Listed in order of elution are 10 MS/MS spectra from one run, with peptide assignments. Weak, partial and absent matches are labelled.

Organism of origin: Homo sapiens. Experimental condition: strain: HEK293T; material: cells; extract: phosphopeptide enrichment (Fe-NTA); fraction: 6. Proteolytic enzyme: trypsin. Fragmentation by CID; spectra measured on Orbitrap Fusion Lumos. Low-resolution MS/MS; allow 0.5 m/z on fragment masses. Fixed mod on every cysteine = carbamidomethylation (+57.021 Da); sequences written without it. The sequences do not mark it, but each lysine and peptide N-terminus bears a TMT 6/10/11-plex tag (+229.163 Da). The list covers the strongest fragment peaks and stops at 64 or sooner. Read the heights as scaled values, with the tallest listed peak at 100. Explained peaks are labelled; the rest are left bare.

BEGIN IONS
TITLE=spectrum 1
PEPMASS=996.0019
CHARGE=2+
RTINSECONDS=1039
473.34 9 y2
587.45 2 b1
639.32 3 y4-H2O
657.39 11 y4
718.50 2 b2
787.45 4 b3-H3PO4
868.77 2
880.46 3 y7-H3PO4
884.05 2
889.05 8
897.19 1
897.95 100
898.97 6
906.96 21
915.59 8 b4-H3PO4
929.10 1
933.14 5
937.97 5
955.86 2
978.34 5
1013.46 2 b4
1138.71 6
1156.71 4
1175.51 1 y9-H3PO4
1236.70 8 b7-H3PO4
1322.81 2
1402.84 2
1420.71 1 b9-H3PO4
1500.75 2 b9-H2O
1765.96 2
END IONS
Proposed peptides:
1. KMS[Phospho]QPGS[Phospho]PSPK 80%
2. KMS[Phospho]QPGSPS[Phospho]PK 20%
These differ only in where the modification sits.

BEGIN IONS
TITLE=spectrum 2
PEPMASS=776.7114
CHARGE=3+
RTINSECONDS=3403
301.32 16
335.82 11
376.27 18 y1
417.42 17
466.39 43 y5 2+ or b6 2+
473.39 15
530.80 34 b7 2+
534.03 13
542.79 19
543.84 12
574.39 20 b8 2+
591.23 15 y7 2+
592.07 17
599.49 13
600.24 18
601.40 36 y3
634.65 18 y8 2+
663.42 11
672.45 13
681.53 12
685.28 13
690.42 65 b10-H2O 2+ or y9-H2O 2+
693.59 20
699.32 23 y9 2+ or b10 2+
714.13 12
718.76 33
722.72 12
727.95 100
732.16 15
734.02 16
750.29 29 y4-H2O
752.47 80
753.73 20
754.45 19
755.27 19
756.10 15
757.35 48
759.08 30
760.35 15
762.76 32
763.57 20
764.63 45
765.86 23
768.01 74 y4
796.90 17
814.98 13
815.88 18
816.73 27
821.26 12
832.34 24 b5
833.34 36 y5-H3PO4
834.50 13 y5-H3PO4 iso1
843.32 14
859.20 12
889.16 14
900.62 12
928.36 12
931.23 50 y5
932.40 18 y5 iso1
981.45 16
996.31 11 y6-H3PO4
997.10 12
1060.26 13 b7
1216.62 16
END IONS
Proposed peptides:
1. LTEMQVESSYYS[Phospho]PQK 90%
2. LTEMQVESS[Phospho]YYSPQK 10%
These differ only in where the modification sits.
Cleavages seen: 7 of 14

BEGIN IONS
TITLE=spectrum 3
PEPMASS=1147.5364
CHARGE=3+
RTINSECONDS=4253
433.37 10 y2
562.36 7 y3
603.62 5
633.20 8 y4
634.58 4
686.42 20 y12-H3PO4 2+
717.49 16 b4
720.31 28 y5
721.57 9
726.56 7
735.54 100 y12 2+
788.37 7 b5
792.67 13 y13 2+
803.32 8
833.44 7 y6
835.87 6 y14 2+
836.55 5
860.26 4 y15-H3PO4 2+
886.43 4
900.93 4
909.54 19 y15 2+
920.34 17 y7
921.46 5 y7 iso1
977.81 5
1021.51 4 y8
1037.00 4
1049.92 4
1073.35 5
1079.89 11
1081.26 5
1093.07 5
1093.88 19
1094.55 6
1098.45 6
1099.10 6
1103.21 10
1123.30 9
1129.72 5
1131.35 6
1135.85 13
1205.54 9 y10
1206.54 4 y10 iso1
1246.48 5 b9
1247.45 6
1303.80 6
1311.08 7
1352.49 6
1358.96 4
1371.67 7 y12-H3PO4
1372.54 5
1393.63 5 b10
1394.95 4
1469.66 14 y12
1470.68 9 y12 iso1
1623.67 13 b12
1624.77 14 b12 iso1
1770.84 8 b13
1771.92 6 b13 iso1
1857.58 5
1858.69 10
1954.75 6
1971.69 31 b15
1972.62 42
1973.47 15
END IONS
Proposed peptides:
1. LWTSASDQQM[Oxidation]TEFSNPS[Phospho]PSTSISAEGK 95%
Cleavages seen: 16 of 26; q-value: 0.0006

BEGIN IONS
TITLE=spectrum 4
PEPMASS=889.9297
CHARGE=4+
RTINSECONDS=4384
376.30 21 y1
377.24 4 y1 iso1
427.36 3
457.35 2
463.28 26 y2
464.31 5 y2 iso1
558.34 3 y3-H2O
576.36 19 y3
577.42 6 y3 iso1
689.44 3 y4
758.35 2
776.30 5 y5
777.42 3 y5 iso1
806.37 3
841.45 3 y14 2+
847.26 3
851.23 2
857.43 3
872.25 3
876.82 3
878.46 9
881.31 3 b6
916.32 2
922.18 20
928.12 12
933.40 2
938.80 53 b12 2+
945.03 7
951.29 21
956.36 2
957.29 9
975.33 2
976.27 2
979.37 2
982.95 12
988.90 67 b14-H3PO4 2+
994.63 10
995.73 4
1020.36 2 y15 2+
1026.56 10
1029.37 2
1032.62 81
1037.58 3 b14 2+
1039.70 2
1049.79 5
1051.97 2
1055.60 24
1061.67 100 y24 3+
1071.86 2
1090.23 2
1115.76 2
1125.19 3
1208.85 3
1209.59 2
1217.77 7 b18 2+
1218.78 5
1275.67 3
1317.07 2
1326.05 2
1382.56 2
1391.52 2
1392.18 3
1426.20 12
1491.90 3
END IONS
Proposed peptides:
1. SGT[Phospho]PTQDEM[Oxidation]MDKPTSSSVDTMSLLSK 55%
2. S[Phospho]GTPTQDEM[Oxidation]MDKPTSSSVDTMSLLSK 20%
3. S[Phospho]GTPTQDEMM[Oxidation]DKPTSSSVDTMSLLSK 20%
These differ only in where the modification sits.

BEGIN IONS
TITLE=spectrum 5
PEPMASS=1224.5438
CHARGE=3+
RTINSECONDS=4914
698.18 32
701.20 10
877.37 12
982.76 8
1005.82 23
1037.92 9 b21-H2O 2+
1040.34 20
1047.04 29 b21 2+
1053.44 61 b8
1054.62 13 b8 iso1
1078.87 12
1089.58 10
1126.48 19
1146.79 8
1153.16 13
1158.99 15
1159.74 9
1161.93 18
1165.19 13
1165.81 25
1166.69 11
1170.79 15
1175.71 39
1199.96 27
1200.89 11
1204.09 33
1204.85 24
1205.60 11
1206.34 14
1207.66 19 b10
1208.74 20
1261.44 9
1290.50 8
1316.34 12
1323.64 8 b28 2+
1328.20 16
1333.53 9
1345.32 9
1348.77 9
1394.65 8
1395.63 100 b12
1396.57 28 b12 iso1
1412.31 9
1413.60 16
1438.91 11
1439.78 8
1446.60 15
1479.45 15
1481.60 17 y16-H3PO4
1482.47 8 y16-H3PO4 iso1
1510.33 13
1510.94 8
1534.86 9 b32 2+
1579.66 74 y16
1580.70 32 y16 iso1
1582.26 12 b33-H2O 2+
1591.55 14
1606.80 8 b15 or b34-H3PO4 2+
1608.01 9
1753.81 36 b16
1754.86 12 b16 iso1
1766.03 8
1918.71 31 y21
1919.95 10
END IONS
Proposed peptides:
1. LYQSAGGM[Oxidation]PGGMPGGFPGGGAPPSGGASS[Phospho]GPTIEEVD 35%
2. LYQSAGGM[Oxidation]PGGMPGGFPGGGAPPSGGASSGPT[Phospho]IEEVD 10%
3. LYQSAGGM[Oxidation]PGGMPGGFPGGGAPPSGGAS[Phospho]SGPTIEEVD 10%
These differ only in where the modification sits.

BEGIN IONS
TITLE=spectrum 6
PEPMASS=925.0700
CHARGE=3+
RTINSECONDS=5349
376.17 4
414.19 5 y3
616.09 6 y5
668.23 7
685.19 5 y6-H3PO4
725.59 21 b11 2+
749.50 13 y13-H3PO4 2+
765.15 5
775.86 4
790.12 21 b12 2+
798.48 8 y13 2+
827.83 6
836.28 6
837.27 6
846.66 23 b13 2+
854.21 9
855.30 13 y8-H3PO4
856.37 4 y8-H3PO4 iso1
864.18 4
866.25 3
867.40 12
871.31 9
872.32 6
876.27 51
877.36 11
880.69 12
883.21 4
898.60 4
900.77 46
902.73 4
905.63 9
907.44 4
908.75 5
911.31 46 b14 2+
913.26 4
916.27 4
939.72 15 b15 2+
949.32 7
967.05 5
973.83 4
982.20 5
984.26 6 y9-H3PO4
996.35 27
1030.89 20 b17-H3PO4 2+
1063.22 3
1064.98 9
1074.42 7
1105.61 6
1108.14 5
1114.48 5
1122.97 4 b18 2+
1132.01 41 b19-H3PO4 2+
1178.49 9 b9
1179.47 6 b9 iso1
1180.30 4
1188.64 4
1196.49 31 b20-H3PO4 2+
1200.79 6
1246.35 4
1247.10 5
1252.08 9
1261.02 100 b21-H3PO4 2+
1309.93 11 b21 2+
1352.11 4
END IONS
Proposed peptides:
1. AFWMAIGGDRDEIEGLS[Phospho]SDEEH 70%
2. AFWMAIGGDRDEIEGLSS[Phospho]DEEH 30%
These differ only in where the modification sits.

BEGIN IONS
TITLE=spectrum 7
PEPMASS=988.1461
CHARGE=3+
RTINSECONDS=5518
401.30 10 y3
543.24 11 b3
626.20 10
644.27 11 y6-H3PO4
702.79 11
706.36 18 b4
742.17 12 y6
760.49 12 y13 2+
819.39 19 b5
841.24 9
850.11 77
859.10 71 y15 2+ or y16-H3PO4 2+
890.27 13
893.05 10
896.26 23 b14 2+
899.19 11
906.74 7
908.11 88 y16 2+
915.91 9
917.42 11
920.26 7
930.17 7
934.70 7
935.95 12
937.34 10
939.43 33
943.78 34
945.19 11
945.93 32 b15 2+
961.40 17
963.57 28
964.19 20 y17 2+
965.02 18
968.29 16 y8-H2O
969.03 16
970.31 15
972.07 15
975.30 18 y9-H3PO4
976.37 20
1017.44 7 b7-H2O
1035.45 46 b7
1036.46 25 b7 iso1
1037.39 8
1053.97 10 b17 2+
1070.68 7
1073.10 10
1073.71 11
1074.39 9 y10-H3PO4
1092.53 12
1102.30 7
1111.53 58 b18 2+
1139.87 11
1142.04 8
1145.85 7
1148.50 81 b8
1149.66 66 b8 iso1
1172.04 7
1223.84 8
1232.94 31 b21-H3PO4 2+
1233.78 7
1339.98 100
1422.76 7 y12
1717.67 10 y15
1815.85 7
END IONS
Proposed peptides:
1. ELAYLSELPPTPLHVSEDSSS[Phospho]PER 70%
2. ELAYLSELPPTPLHVSEDS[Phospho]SSPER 15%
3. ELAYLSELPPTPLHVSEDSS[Phospho]SPER 10%
These differ only in where the modification sits.

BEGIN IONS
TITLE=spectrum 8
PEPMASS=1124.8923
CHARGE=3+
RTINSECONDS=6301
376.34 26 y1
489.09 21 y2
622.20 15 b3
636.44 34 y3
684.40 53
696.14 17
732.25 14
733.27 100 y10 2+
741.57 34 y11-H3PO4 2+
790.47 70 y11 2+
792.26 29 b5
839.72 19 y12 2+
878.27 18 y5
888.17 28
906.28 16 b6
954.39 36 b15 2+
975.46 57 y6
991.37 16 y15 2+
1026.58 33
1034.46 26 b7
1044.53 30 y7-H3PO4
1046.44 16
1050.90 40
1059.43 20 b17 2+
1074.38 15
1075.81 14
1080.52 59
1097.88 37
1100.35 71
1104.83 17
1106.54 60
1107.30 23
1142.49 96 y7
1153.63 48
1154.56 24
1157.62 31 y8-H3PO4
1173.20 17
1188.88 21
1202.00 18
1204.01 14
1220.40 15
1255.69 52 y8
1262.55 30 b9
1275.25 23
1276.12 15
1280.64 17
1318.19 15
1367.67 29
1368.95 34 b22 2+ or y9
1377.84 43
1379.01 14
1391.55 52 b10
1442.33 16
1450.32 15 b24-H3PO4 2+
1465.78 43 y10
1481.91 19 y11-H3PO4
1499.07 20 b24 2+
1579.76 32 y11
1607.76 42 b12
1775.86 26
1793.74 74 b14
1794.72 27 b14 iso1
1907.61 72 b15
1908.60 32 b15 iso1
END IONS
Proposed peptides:
1. DNYGLNQDLESESVNPILS[Phospho]PNQFLK 99%
Cleavages seen: 17 of 24; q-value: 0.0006

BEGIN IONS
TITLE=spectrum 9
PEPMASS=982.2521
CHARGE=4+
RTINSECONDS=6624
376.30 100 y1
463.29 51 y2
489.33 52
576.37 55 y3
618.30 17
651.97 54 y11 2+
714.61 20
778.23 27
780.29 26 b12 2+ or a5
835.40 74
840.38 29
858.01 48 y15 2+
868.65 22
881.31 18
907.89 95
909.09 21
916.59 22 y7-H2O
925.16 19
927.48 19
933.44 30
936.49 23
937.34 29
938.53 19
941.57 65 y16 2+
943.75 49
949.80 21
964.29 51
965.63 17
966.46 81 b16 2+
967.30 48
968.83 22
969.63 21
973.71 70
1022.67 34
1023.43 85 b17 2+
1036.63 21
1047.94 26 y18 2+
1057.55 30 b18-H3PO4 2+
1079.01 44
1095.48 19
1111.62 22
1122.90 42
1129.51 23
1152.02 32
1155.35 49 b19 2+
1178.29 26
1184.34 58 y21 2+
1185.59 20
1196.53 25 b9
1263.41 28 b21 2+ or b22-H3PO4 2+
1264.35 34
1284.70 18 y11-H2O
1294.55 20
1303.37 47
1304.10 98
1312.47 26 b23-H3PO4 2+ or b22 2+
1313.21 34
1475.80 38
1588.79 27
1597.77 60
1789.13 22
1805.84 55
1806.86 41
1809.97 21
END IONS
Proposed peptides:
1. YSLNTDSSVSYIDSAVIS[Phospho]PDTVPLGTGTSILSK 70%
2. YSLNTDSSVSYIDS[Phospho]AVISPDTVPLGTGTSILSK 5%
These differ only in where the modification sits.

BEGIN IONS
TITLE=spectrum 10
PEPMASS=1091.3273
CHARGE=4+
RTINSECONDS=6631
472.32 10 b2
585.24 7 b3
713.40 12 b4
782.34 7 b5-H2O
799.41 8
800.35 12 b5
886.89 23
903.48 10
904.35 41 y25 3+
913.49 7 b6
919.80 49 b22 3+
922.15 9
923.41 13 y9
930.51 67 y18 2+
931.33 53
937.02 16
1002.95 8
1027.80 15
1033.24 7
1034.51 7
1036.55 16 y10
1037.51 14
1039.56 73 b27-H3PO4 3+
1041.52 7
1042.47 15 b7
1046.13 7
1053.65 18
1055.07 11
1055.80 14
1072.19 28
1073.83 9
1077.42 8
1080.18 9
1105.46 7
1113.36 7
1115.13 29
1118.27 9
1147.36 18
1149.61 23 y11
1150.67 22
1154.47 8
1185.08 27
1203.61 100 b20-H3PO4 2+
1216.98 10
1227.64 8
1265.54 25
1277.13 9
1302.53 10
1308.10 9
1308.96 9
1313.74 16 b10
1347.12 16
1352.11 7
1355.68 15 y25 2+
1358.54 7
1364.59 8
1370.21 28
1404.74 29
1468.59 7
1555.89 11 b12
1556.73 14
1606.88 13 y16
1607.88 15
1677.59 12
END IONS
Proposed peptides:
1. LELQSLEAAEIEPEAQAQRS[Phospho]PRPTGSDLLPGAPILSLR 95%
Cleavages seen: 14 of 37; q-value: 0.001